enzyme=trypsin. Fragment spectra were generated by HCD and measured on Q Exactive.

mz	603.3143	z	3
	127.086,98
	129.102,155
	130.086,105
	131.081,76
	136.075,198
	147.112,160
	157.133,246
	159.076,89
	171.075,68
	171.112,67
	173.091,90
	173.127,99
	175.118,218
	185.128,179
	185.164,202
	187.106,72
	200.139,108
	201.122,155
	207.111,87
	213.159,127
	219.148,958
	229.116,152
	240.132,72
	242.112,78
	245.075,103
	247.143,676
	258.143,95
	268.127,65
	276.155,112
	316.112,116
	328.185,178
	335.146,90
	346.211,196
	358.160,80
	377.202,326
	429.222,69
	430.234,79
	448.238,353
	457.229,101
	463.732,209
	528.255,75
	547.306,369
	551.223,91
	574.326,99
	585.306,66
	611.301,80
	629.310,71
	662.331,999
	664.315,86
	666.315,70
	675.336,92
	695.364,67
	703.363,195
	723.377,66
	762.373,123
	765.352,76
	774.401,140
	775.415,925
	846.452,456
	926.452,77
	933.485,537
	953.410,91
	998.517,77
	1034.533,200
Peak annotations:
m/z 147.11: y1
m/z 276.16: y2
m/z 377.20: y3
m/z 448.24: y4
m/z 547.31: y5
m/z 662.33: y6
m/z 775.42: y7
m/z 846.45: y8
m/z 933.49: y9
m/z 1034.53: y10
m/z 247.14: b2
m/z 346.21: b3
m/z 574.33: b5
m/z 703.36: b6
m/z 774.40: b7
m/z 129.10: y1-H2O
m/z 130.09: y1-NH3
m/z 258.14: y2-H2O
m/z 666.32: y13-H2O²⁺
m/z 219.15: a2
m/z 131.08: int. SA-CO
m/z 157.13: int. AL-CO
m/z 159.08: int. SA
m/z 171.11: int. VA
m/z 173.09: int. AT
m/z 185.13: int. AL
m/z 185.16: int. VL-CO
m/z 201.12: int. LD-CO
m/z 213.16: int. VL
m/z 229.12: int. LD
m/z 245.08: int. DE
m/z 316.11: int. DEA
m/z 328.19: int. VLD
m/z 358.16: int. LDE
m/z 457.23: int. VLDE
Likeliest peptide: FVVLDEATSALDVATEK
P(correct): 99%
Not ruled out: nothing close
Formula: C80H130N18O29
Calculated monoisotopic mass: 1806.9251 Da
Mass error: -2.2 ppm
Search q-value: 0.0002
Neutral mass: 1806.921 Da
Stretches of unproven order: F1-V2, L4-D5